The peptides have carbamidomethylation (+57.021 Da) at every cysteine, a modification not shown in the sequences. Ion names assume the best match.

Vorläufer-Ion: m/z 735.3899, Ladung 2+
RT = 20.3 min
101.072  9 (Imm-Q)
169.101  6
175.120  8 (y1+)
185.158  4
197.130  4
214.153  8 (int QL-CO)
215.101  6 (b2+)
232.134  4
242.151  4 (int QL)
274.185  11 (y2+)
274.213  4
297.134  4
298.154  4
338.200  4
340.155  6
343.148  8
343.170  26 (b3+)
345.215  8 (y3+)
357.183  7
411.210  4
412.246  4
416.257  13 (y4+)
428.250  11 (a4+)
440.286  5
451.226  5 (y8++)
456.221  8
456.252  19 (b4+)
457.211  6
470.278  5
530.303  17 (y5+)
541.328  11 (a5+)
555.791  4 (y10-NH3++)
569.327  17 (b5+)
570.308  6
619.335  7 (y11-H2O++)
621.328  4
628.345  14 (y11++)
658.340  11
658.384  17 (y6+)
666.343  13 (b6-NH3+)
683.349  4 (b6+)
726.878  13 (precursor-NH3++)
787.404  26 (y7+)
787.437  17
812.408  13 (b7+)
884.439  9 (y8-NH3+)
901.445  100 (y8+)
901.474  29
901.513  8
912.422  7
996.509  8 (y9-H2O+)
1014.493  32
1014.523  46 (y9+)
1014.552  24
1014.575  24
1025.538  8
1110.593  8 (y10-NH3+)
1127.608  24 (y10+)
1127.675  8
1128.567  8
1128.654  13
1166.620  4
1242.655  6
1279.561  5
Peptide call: VDQLLNEQNAAVR, 99%
Elemental formula: C61H104N20O22; Matched intensity: 62%; Bonds covered: 11 of 12; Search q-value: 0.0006; Protein match: PDZ/DHR/GLGF domain protein (X801_00419, A0A1S8XAB9); Observed mass: 1468.765 Da; Order not shown by the fragments: V1-D2

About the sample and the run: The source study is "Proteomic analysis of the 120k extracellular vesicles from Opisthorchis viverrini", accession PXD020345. Sample organism: Opisthorchis viverrini. Sample conditions: material: 120k extracellular vesicles from adult worm excretory/secretory products; medium: RPMI 1640 with 1% glucose; extract: intravesicular cargo proteins (sonication release); fraction: gel slice 4. The sample was digested using trypsin. The measurements were made on TripleTOF 6600.